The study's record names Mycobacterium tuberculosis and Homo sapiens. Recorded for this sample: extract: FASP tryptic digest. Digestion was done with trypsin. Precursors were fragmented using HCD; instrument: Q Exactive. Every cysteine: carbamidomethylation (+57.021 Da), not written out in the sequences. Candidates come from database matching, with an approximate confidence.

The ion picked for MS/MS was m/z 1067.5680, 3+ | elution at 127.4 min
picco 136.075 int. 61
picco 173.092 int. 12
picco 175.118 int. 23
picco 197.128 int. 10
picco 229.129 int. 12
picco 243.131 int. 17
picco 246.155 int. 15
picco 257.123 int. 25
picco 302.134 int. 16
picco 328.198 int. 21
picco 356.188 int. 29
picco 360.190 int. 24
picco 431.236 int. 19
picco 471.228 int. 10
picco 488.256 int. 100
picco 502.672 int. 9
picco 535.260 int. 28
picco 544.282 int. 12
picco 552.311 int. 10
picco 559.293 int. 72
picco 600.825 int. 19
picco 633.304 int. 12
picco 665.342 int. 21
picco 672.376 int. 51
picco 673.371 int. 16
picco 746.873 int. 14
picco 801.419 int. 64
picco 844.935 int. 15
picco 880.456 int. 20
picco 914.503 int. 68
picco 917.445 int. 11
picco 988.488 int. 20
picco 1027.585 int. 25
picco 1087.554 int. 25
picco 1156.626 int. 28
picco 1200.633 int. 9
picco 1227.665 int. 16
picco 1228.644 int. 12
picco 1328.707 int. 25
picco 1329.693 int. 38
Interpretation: ERVGAGAPVYLAAVLEYLTAEILELAGNAAR
Probability: 0.90
Formula: C144H234N38O44 | Matched intensity: 68% | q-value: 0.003 | Termini: one end was not made by the enzyme
Fragment matches:
488.26 → y5
559.29 → y6
914.50 → y9
801.42 → y8
136.08 → Y immonium
672.38 → y7
356.19 → internal LAGN
1156.63 → y11
257.12 → internal NAA
1027.59 → y10
1328.71 → y13
360.19 → internal PVY
175.12 → y1
431.24 → y4
1227.67 → y12
302.13 → internal TAE
246.16 → y2
229.13 → y2-NH3
173.09 → internal TA
471.23 → y5-NH3
197.13 → internal PV